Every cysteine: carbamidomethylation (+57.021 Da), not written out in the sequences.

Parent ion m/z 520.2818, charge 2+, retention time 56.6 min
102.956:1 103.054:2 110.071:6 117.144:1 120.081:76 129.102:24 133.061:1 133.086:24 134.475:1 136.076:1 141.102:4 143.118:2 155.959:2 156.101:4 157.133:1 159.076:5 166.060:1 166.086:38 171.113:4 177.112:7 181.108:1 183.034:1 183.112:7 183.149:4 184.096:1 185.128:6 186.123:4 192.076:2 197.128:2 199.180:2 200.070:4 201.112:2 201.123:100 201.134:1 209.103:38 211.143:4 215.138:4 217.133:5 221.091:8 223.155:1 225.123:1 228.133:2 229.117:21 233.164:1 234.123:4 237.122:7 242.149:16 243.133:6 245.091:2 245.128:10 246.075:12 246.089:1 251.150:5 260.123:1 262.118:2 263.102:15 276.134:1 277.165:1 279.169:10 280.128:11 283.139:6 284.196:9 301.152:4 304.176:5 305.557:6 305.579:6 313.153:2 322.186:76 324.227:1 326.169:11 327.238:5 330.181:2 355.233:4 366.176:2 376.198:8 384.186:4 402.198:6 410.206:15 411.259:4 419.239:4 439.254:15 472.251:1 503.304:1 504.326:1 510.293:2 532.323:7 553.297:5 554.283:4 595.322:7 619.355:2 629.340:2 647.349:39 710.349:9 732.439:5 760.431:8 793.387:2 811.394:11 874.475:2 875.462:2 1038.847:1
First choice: AHLPLDINF
Certainty: almost certain, 99%
Modifications: none; Formula: C49H74N12O13; Theoretical neutral mass: 1038.5498 Da; Precursor mass error: -0.8 ppm; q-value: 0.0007; Source protein: Laminin subunit alpha-4 (Lama4, P97927); Protein positions: 1185-1193; Species: Mus musculus; Neutral mass: 1038.549 Da
Identified fragments:
mz,ion
166.086,y_1
280.128,y_2
209.103,b_2
322.186,b_3
419.239,b_4
532.323,b_5
647.349,b_6
760.431,b_7
874.475,b_8
262.118,y_2-H2O
263.102,y_2-NH3
304.176,b_3-H2O
629.340,b_6-H2O
181.108,a_2
504.326,a_5
619.355,a_6
732.439,a_7
324.227,LPL internal
326.169,PLD internal
439.254,LPLD internal
553.297,PLDIN internal
110.071,imm. H
120.081,imm. F

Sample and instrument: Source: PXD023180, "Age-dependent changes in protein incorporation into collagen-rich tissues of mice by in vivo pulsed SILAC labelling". The sample was prepared from Mus musculus. The sample: treatment: pulsed SILAC heavy lysine diet. Enzymatic digestion was performed using trypsin. Fragmentation method: HCD.